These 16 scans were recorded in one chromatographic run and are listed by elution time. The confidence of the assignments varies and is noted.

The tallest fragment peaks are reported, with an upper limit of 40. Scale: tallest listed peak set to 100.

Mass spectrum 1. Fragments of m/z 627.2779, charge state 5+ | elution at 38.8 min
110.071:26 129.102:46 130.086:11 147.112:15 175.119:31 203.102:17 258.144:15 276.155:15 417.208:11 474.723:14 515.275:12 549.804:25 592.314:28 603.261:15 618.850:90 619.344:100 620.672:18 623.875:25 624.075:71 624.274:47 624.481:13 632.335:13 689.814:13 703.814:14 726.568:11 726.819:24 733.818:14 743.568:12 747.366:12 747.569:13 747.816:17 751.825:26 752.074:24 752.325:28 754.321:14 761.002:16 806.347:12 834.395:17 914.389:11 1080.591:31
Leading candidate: KTEDEIHEDTAHLM(+15.99)TTSNN(+0.98)NSN(+0.98)NKNEK
Match confidence: very low
Alternative assignments: KTEDEIHEDTAHLM(+15.99)TTSN(+0.98)NNSN(+0.98)NKNEK (very low); KTEDEIHEDTAHLM(+15.99)TTSNNN(+0.98)SN(+0.98)NKNEK (very low); KTEDEIHEDTAHLM(+15.99)TTSNN(+0.98)NSNNKN(+0.98)EK (very low)
The doubt is over which residue is modified.
Labelled peaks (top candidate): 110.071 = immonium H | 129.102 = y1-H2O | 130.086 = y1-NH3 | 147.112 = y1 | 258.144 = y2-H2O | 276.155 = y2 | 474.723 = y8^2 | 603.261 = b5 | 623.875 = precursor-NH3^5 | 624.075 = precursor-NH3^5 iso1 | 624.274 = precursor-NH3^5 iso2 | 632.335 = y5 | 703.814 = b12^2 | 733.818 = y13^2 | 747.366 = y6 | 806.347 = y21^3 | 834.395 = y7

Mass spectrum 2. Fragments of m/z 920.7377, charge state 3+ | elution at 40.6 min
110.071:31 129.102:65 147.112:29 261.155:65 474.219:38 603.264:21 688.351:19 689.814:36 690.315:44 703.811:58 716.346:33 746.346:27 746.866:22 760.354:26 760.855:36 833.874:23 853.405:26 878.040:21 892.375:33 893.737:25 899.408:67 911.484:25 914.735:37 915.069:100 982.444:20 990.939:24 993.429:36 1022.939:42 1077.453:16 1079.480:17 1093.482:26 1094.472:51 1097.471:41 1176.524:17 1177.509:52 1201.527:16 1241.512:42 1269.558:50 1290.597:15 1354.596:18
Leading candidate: KTEDEIHEDTAHLM(+15.99)TTSN(+0.98)NNSNNK
Match confidence: high
Alternative assignments: KTEDEIHEDTAHLM(+15.99)TTSNNNSN(+0.98)NK (very low)
The doubt is over which residue is modified.
Labelled peaks (top candidate): 110.071 = immonium H | 129.102 = y1-H2O | 147.112 = y1 | 261.155 = y2 | 474.219 = b4 | 603.264 = b5 | 688.351 = a6 | 690.315 = y6 | 703.811 = b12^2 | 716.346 = b6 | 760.354 = b13^2 | 760.855 = b13^2 iso1 | 833.874 = b14^2 | 853.405 = b7 | 878.040 = y23^3 | 892.375 = y8 | 899.408 = precursor-CH4SO^3 | 914.735 = precursor-H2O^3 | 915.069 = precursor-NH3^3 | 982.444 = b8 | 990.939 = y18-CH4SO^2 | 993.429 = y9 | 1022.939 = y18^2 | 1077.453 = y10-NH3 | 1079.480 = y19^2 | 1094.472 = y10 | 1097.471 = b9 | 1177.509 = y11-CH4SO | 1201.527 = y21^2 | 1241.512 = y11 | 1269.558 = b11 | 1290.597 = y12-CH4SO | 1354.596 = y12

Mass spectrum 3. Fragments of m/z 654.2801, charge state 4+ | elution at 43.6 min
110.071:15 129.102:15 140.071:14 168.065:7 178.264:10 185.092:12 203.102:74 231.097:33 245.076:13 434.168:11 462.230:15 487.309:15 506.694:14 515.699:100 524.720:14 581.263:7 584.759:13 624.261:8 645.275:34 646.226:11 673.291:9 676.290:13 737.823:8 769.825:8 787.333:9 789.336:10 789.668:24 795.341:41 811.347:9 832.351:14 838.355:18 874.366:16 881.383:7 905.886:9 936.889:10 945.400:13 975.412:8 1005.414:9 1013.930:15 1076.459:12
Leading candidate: TEDEIHEDTAHLM(+15.99)TTSNN(-17.03)NSNNK
Match confidence: very low
Alternative assignments: TEDEIHEDTAHLM(+15.99)TTSNNN(-17.03)SNNK (very low)
The doubt is over which residue is modified.
Labelled peaks (top candidate): 110.071 = immonium H | 129.102 = y1-H2O | 203.102 = a2 | 231.097 = b2 | 245.076 = internal-ED | 462.230 = y4 | 673.291 = y6 | 676.290 = y18^3 | 769.825 = b13^2 | 787.333 = y7 | 795.341 = y21^3 | 811.347 = b14-H2O^2 | 838.355 = y22^3 | 874.366 = y8 | 936.889 = y17-NH3^2 | 945.400 = y17^2 | 975.412 = y9 | 1005.414 = y18-NH3^2 | 1013.930 = y18^2 | 1076.459 = y10

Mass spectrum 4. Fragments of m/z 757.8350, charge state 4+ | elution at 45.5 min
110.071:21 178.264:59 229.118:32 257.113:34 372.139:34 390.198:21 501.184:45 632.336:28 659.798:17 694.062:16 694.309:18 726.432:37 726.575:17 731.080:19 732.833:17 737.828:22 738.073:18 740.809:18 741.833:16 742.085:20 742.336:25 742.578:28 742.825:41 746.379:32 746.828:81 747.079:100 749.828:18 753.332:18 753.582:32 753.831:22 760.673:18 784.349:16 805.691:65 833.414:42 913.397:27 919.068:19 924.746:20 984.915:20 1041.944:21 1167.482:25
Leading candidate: (+26.02)-TEDEIHEDTAHLM(+15.99)TTSNNNSNNKNEK
Match confidence: low
Labelled peaks: 110.071 = immonium H | 229.118 = a2 | 257.113 = b2 | 372.139 = b3 | 390.198 = y3 | 501.184 = b4 | 632.336 = y5 | 732.833 = y13^2 | 741.833 = precursor-CH4SO^4 | 742.085 = precursor-CH4SO^4 iso1 | 742.336 = precursor-CH4SO^4 iso2 | 746.379 = y6 | 753.332 = precursor-H2O^4 | 753.582 = precursor-NH3^4 | 753.831 = precursor-NH3^4 iso1 | 805.691 = y21^3 | 833.414 = y7 | 924.746 = y24^3 | 1167.482 = b10

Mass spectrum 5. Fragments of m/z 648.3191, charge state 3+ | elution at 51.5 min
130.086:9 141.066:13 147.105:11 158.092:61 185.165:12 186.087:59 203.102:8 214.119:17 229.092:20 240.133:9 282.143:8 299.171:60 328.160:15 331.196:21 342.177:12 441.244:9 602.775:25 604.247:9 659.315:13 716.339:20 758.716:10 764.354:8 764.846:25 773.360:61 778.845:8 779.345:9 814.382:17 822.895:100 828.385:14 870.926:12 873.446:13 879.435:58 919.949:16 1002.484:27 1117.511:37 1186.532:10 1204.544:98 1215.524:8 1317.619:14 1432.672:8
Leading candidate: NAIVNNLSDEN(-17.03)STTRPSK
Match confidence: moderate
Labelled peaks: 130.086 = y1-NH3 | 158.092 = a2 | 186.087 = b2 | 203.102 = internal-TT | 214.119 = internal-VN | 229.092 = internal-NN | 282.143 = b3-NH3 | 299.171 = b3 | 328.160 = internal-VNN | 331.196 = y3 | 342.177 = internal-NNL | 441.244 = internal-IVNN | 602.775 = y11^2 | 659.315 = y12^2 | 716.339 = y13^2 | 764.354 = y14-H2O^2 | 764.846 = y14-NH3^2 | 773.360 = y14^2 | 814.382 = y15-NH3^2 | 822.895 = y15^2 | 870.926 = y16-NH3^2 | 873.446 = y8 | 879.435 = y16^2 | 1002.484 = y9 | 1117.511 = y10 | 1186.532 = y11-H2O | 1204.544 = y11 | 1317.619 = y12

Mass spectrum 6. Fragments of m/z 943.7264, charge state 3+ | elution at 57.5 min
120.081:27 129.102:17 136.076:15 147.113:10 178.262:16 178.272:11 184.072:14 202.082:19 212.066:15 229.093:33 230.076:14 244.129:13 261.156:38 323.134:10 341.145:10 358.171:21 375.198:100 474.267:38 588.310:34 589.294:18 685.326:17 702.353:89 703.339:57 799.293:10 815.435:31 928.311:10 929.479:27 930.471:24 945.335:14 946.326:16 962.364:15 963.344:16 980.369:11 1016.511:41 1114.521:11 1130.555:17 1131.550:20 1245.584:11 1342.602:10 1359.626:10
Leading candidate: GTSNNNN(+0.98)NYNNFDNN(+0.98)NSNINNVNNK
Match confidence: very low
Alternative assignments: GTSNNN(+0.98)NNYNNFDNN(+0.98)NSNINNVNNK (very low); GTSNN(+0.98)NNNYNNFDNN(+0.98)NSNINNVNNK (very low); GTSN(+0.98)NNNNYNNFDNN(+0.98)NSNINNVNNK (very low)
The doubt is over which residue is modified.
Labelled peaks (top candidate): 120.081 = immonium F | 129.102 = y1-H2O | 136.076 = immonium Y | 147.113 = y1 | 184.072 = internal-SN-H2O | 202.082 = internal-SN | 229.093 = internal-NN | 230.076 = internal-NN(+0.98) | 244.129 = y2-NH3 | 261.156 = y2 | 358.171 = y3-NH3 | 375.198 = y3 | 474.267 = y4 | 588.310 = y5 | 685.326 = y6-NH3 | 702.353 = y6 | 799.293 = b8-H2O | 815.435 = y7 | 929.479 = y8 | 962.364 = b9-H2O | 963.344 = b9-NH3 | 980.369 = b9 | 1016.511 = y9 | 1130.555 = y10 | 1131.550 = y10 iso1 | 1245.584 = y11 | 1342.602 = y12-NH3 | 1359.626 = y12

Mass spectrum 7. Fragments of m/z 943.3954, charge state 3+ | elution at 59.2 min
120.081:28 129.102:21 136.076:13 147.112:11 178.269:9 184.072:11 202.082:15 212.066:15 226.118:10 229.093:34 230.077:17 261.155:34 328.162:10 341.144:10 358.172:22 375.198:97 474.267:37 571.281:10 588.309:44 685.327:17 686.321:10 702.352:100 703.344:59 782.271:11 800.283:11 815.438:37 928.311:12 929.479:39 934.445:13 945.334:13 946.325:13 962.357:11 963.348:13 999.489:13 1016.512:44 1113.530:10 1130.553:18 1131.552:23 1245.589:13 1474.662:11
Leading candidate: GTSNNNNNYNNFDNN(+0.98)NSNINNVNNK
Match confidence: very low
Alternative assignments: GTSNNN(+0.98)NNYNNFDNNNSNINNVNNK (very low); GTSNN(+0.98)NNNYNNFDNNNSNINNVNNK (very low); GTSN(+0.98)NNNNYNNFDNNNSNINNVNNK (very low)
The doubt is over which residue is modified.
Labelled peaks (top candidate): 120.081 = immonium F | 129.102 = y1-H2O | 136.076 = immonium Y | 147.112 = y1 | 184.072 = internal-SN-H2O | 202.082 = internal-SN | 229.093 = internal-NN | 230.077 = internal-DN | 261.155 = y2 | 328.162 = internal-NNV | 358.172 = y3-NH3 | 375.198 = y3 | 474.267 = y4 | 571.281 = y5-NH3 | 588.309 = y5 | 685.327 = y6-NH3 | 702.352 = y6 | 815.438 = y7 | 929.479 = y8 | 962.357 = b9-NH3 | 999.489 = y9-NH3 | 1016.512 = y9 | 1113.530 = y10-NH3 | 1130.553 = y10 | 1131.552 = y10 iso1 | 1245.589 = y11 | 1474.662 = y13

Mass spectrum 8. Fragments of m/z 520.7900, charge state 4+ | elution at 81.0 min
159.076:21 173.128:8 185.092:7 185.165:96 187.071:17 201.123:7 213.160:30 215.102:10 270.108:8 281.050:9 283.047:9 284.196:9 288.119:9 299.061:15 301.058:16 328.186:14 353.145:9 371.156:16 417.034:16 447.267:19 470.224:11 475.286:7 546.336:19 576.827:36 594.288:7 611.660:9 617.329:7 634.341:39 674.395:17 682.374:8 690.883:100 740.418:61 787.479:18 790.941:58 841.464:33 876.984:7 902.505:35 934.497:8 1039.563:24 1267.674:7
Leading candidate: LVDATTVIDIHDLQVSK(+57.02)R
Match confidence: moderate
Labelled peaks: 159.076 = internal-DA-CO | 173.128 = internal-TV-CO | 185.165 = a2 | 187.071 = internal-DA | 201.123 = internal-TV | 213.160 = b2 | 215.102 = internal-VD | 270.108 = internal-DAT-H2O | 288.119 = internal-DAT | 328.186 = b3 | 447.267 = y3 | 546.336 = y4 | 576.827 = y9^2 | 634.341 = y10^2 | 674.395 = y5 | 682.374 = b7-H2O | 690.883 = y11^2 | 740.418 = y12^2 | 787.479 = y6 | 790.941 = y13^2 | 841.464 = y14^2 | 876.984 = y15^2 | 902.505 = y7 | 934.497 = y16^2 | 1039.563 = y8 | 1267.674 = y10

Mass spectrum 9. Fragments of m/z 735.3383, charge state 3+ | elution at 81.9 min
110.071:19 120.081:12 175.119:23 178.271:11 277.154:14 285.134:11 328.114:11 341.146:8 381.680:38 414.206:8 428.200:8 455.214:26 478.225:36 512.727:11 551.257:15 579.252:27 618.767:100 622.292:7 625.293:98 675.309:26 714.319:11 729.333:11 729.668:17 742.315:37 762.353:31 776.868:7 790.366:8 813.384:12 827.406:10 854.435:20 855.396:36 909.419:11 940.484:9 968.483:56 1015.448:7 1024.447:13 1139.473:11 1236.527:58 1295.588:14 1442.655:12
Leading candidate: KN(-17.03)DTHYLLPDDFHFSTDR
Match confidence: moderate
Labelled peaks: 110.071 = immonium H | 120.081 = immonium F | 175.119 = y1 | 277.154 = internal-YL | 285.134 = internal-FH | 328.114 = internal-PDD | 341.146 = b3 | 381.680 = y6^2 | 428.200 = b7^2 | 455.214 = y7^2 | 478.225 = y4 | 512.727 = y8^2 | 551.257 = a5 | 579.252 = b5 | 618.767 = y10^2 | 625.293 = y5 | 675.309 = y11^2 | 714.319 = a6 | 729.333 = precursor-H2O^3 | 729.668 = precursor-NH3^3 | 742.315 = b6 | 762.353 = y6 | 790.366 = b13^2 | 813.384 = y13^2 | 827.406 = a7 | 855.396 = b7 | 909.419 = y7 | 940.484 = a8 | 968.483 = b8 | 1015.448 = b17^2 | 1024.447 = y8 | 1139.473 = y9 | 1236.527 = y10 | 1295.588 = b11 | 1442.655 = b12

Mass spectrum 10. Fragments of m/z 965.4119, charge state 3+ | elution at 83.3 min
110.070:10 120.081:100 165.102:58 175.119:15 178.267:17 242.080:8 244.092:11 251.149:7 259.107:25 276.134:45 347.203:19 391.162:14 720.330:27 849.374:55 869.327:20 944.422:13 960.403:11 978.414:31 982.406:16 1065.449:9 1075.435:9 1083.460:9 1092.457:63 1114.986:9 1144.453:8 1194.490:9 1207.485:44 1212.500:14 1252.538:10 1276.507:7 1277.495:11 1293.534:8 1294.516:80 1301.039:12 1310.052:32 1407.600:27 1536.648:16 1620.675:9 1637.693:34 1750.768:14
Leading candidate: FQDEEQTEHLTELSDNEEN(-17.03)FEATR
Match confidence: moderate
Labelled peaks: 110.070 = immonium H | 120.081 = immonium F | 165.102 = y3-H2O^2 | 175.119 = y1 | 244.092 = internal-QD | 251.149 = internal-HL | 259.107 = b2-NH3 | 276.134 = b2 | 347.203 = y3 | 391.162 = b3 | 720.330 = y6 | 849.374 = y7 | 944.422 = y16^2 | 960.403 = y8-H2O | 978.414 = y8 | 1075.435 = y9-NH3 | 1092.457 = y9 | 1114.986 = y19-NH3^2 | 1144.453 = b9 | 1207.485 = y10 | 1252.538 = y21^2 | 1276.507 = y11-H2O | 1277.495 = y11-NH3 | 1294.516 = y11 | 1301.039 = b22-H2O^2 | 1407.600 = y12 | 1536.648 = y13 | 1620.675 = y14-NH3 | 1637.693 = y14 | 1750.768 = y15

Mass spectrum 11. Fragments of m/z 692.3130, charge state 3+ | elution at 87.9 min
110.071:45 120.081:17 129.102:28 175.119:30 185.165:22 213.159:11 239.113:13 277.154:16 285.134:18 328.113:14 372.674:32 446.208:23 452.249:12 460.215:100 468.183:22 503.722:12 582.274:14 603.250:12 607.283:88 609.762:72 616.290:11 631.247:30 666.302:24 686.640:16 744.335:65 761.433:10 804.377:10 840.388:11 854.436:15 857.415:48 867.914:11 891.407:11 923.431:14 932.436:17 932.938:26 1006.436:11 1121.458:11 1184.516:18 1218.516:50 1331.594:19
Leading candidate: NDTHYLLPDDFHFST(-18.01)DR
Match confidence: low
Alternative assignments: NDTHYLLPDDFHFS(-18.01)TDR (very low); NDTHYLLPDDFHFSTD(-18.01)R (very low)
The doubt is over which residue is modified.
Labelled peaks (top candidate): 110.071 = immonium H | 120.081 = immonium F | 175.119 = y1 | 239.113 = internal-TH | 277.154 = internal-YL | 285.134 = internal-FH | 328.113 = internal-PDD | 446.208 = y7^2 | 460.215 = y4 | 468.183 = b4 | 503.722 = y8^2 | 582.274 = y14^3 | 603.250 = a5 | 607.283 = y5 | 609.762 = y10^2 | 631.247 = b5 | 666.302 = b11^2 | 686.640 = precursor-NH3^3 | 744.335 = b6 | 804.377 = y13^2 | 840.388 = b7-NH3 | 857.415 = b7 | 891.407 = y7 | 923.431 = y15^2 | 1006.436 = y8 | 1121.458 = y9 | 1184.516 = b10 | 1218.516 = y10 | 1331.594 = b11

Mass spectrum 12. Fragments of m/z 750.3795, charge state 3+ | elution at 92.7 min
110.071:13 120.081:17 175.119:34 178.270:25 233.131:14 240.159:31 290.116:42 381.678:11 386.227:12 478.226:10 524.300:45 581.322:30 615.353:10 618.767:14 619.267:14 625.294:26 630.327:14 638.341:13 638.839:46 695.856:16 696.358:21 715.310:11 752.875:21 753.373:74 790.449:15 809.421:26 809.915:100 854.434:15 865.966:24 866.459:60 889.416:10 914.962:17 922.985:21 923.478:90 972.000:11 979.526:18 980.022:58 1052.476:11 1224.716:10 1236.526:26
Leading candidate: AAM(+15.99)LNLINDN(+0.98)NTRPYILER picked at isotope +1
Match confidence: high
Labelled peaks: 175.119 = y1 | 290.116 = b3 | 524.300 = y8^2 | 581.322 = y9^2 | 630.327 = b6 | 638.839 = y10^2 | 696.358 = y11^2 | 753.373 = y12^2 | 790.449 = y6 | 809.915 = y13^2 | 866.459 = y14^2 | 914.962 = y15-NH3^2 | 923.478 = y15^2 | 980.022 = y16^2

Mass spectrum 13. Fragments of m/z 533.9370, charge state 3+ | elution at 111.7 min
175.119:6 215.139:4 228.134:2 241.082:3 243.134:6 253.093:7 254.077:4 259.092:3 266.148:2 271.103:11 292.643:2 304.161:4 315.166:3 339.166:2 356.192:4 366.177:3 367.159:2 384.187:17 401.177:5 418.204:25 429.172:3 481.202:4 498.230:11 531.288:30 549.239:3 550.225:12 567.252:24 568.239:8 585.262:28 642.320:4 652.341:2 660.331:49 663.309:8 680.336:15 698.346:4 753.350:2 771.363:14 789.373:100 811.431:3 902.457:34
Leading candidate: (+42.01)-NNLNSLIEEINER
Match confidence: moderate
Labelled peaks: 175.119 = y1 | 215.139 = internal-IE-CO | 228.134 = internal-NL | 241.082 = internal-EE-H2O | 243.134 = internal-IE | 253.093 = b2-H2O | 254.077 = b2-NH3 | 259.092 = internal-EE | 266.148 = y4^2 | 271.103 = b2 | 304.161 = y2 | 315.166 = internal-LNS | 356.192 = a3 | 366.177 = b3-H2O | 367.159 = b3-NH3 | 384.187 = b3 | 401.177 = y3-NH3 | 418.204 = y3 | 481.202 = b4-NH3 | 498.230 = b4 | 531.288 = y4 | 567.252 = b5-H2O | 568.239 = b5-NH3 | 585.262 = b5 | 642.320 = y5-H2O | 660.331 = y5 | 680.336 = b6-H2O | 698.346 = b6 | 771.363 = y6-H2O | 789.373 = y6 | 811.431 = b7 | 902.457 = y7

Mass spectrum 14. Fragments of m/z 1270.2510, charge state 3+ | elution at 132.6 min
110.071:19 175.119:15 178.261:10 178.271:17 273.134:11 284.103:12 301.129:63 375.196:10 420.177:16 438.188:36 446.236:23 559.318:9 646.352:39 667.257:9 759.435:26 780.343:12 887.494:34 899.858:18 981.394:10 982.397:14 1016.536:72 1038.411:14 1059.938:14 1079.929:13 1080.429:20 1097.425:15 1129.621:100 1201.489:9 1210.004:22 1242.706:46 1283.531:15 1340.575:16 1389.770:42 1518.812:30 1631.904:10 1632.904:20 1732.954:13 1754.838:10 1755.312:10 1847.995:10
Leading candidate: YHHNDISN(+0.98)DSQSHFDYN(+0.98)TLEFIIEQLSIAAER
Match confidence: high
Labelled peaks: 110.071 = immonium H | 175.119 = y1 | 273.134 = a2 | 301.129 = b2 | 375.196 = y3 | 420.177 = b3-H2O | 438.188 = b3 | 446.236 = y4 | 559.318 = y5 | 646.352 = y6 | 667.257 = b5 | 759.435 = y7 | 780.343 = b6 | 887.494 = y8 | 899.858 = b15^2 | 981.394 = b16^2 | 982.397 = b8 | 1016.536 = y9 | 1080.429 = b18-H2O^2 | 1097.425 = b9 | 1129.621 = y10 | 1201.489 = b20-H2O^2 | 1242.706 = y11 | 1340.575 = b22^2 | 1389.770 = y12 | 1518.812 = y13 | 1631.904 = y14 | 1632.904 = y14 iso1 | 1732.954 = y15 | 1847.995 = y16

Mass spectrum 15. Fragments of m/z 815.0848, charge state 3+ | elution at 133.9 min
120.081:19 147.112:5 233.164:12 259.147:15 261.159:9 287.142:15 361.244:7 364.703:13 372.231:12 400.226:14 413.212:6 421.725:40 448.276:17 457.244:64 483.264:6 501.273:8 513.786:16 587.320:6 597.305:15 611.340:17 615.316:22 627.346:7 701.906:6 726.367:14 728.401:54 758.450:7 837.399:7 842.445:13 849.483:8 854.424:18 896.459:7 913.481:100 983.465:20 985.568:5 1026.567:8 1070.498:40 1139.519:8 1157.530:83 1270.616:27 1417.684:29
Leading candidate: (+42.01)-MIITNINAIFLSSEQDYSTLK
Match confidence: very low
Labelled peaks: 120.081 = immonium F | 147.112 = y1 | 233.164 = internal-IF-CO | 259.147 = a2 | 261.159 = internal-IF | 287.142 = b2 | 361.244 = y3 | 372.231 = a3 | 400.226 = b3 | 413.212 = internal-NINA | 448.276 = y4 | 483.264 = b4-H2O | 501.273 = b4 | 587.320 = a5 | 597.305 = b5-H2O | 611.340 = y5 | 615.316 = b5 | 726.367 = y6 | 728.401 = b6 | 837.399 = y7-NH3 | 842.445 = b7 | 854.424 = y7 | 896.459 = b8-NH3 | 913.481 = b8 | 983.465 = y8 | 1026.567 = b9 | 1070.498 = y9 | 1139.519 = y10-H2O | 1157.530 = y10 | 1270.616 = y11 | 1417.684 = y12

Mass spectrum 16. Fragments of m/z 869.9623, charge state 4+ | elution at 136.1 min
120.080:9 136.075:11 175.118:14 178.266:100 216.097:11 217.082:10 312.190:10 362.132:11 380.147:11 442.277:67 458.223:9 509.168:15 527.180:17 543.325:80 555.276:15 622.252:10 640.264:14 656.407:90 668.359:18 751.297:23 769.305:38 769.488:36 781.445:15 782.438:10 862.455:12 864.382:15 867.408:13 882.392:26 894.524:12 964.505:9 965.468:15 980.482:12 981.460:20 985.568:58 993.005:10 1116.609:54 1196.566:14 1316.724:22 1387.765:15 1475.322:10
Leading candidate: (+42.01)-SSYM(+15.99)LELVNTPLTENILIASLMDTLITPAVR
Match confidence: high
Labelled peaks: 136.075 = immonium Y | 175.118 = y1 | 216.097 = internal-NT | 217.082 = b2 | 312.190 = internal-TPL | 362.132 = b3-H2O | 380.147 = b3 | 442.277 = y4 | 458.223 = internal-LTEN | 509.168 = b4-H2O | 527.180 = b4 | 543.325 = y5 | 555.276 = internal-PLTEN | 622.252 = b5-H2O | 640.264 = b5 | 656.407 = y6 | 668.359 = internal-PLTENI | 751.297 = b6-H2O | 769.305 = b6 | 769.488 = y7 | 864.382 = b7-H2O | 882.392 = b7 | 981.460 = b8 | 985.568 = y9 | 1116.609 = y10 | 1316.724 = y12 | 1387.765 = y13

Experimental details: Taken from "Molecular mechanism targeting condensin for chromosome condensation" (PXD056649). Organism: Saccharomyces cerevisiae. Recorded for this sample: material: recombinant Sgo1 (350-590) with Ycg1 (6-932, delta 499-555)-Brn1 (384-529); treatment: BS3 crosslinking; extract: gel band, trypsin digest. The protease used was trypsin. Spectra from Orbitrap Fusion Lumos.